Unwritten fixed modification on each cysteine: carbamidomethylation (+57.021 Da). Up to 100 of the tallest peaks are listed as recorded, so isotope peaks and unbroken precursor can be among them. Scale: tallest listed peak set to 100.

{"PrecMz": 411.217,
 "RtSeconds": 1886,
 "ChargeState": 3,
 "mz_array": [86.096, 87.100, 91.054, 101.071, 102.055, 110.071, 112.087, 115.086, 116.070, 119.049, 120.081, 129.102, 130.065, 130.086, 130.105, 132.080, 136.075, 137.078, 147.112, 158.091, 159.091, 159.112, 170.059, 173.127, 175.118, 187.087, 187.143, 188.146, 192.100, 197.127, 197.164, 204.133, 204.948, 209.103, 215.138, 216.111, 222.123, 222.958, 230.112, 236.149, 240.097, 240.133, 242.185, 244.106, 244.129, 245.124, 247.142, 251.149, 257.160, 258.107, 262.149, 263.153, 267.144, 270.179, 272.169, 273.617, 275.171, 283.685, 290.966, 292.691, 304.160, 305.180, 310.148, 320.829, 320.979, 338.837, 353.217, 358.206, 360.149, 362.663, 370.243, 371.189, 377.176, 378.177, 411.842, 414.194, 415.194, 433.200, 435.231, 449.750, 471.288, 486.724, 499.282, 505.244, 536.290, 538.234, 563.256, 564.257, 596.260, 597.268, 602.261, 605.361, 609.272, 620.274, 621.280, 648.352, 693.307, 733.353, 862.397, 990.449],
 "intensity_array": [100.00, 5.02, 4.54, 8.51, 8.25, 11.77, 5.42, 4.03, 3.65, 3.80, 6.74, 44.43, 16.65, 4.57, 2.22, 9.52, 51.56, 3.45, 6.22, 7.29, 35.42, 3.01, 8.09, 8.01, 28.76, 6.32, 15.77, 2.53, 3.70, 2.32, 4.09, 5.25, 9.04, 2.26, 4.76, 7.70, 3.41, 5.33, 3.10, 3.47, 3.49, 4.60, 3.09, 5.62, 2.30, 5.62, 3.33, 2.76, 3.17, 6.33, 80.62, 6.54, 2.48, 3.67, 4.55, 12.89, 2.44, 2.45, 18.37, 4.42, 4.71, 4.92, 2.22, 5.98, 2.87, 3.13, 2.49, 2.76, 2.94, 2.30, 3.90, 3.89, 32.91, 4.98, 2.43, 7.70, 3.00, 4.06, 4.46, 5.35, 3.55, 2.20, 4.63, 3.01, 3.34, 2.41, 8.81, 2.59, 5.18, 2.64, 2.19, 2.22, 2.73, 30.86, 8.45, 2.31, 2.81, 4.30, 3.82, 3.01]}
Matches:
1) IKQELGWDSR (prob. 99%)
Mods: none
Chemical formula: C54H86N16O17
Calculated mass: 1230.6357 Da
Bonds covered: 8 of 9
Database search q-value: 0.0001
Protein's organism: Nitrospira moscoviensis
Neutral mass: 1230.629 Da
Order not shown by the fragments: I1-K2
Peak annotations: 86.10 immonium L/I, 87.10 immonium L/I isotope, 101.07 immonium Q, 102.06 immonium E, 112.09 immonium R-NH3, 158.09 y1-NH3, 159.09 immonium W, 175.12 y1, 216.11 internal-GW-CO, 230.11 internal-QE-CO, 240.10 internal-QE-H2O, 242.19 b2, 244.11 internal-GW, 245.12 y2-NH3, 257.16 internal-KQ, 258.11 internal-QE, 262.15 y2, 263.15 y2 isotope, 273.62 y4-NH3 2+, 353.22 b3-NH3, 360.15 y3-NH3, 370.24 b3, 371.19 internal-QEL, 377.18 y3, 378.18 y3 isotope, 471.29 a4, 486.72 y8-H2O 2+, 499.28 b4, 563.26 y4, 564.26 y4 isotope, 602.26 y5-H2O, 620.27 y5, 621.28 y5 isotope, 733.35 y6, 862.40 y7, 990.45 y8

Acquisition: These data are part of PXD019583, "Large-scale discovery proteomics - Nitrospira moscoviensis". Derived from Nitrospira moscoviensis. Experimental condition: run type: fraction series; strain: M-1; genome: NZ_CP011801.1; material: cells; medium: NOB mineral salts medium with nitrite; setting: membrane bioreactor, steady state; extract: soluble protein fraction, high pH reversed-phase fractionated; fraction: high pH fraction 4. Digestion: trypsin. For these measurements the instrument was Q Exactive.